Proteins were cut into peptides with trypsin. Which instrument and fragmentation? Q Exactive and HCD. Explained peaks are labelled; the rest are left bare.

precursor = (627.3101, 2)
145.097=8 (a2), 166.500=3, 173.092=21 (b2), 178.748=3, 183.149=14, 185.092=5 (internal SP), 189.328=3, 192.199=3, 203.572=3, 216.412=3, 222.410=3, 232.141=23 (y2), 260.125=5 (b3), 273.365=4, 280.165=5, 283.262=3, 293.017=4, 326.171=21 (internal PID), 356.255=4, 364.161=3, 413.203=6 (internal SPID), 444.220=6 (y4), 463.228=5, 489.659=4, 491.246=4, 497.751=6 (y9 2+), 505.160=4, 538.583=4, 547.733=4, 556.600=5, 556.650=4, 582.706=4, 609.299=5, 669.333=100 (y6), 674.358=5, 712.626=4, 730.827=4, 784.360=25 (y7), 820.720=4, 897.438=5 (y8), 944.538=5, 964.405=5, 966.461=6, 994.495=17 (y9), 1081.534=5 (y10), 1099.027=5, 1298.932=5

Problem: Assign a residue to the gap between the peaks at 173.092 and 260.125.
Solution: Between the peaks lies a gap of 87.033, matching serine (S), for which the residue mass is 87.032.

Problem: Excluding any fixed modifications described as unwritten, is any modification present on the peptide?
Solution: Modifications to report: none.

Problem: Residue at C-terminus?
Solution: Residue: arginine (R).

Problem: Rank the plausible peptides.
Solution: {"TASPIDPQPDGR": "99%"}

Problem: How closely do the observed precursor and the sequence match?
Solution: The m/z calculates to 627.3097, so the error is +0.7 ppm.

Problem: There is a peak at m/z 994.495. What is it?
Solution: That peak, m/z 994.495, is y9: the last 9 residues (PIDPQPDGR), charge 1+.

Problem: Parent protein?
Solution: Multifunctional 2',3'-cyclic-nucleotide 2'-phosphodiesterase/5'-nucleotidase/3'-nucleotidase (THSYN_26690, A0A2K8UF14), residues 496 to 507.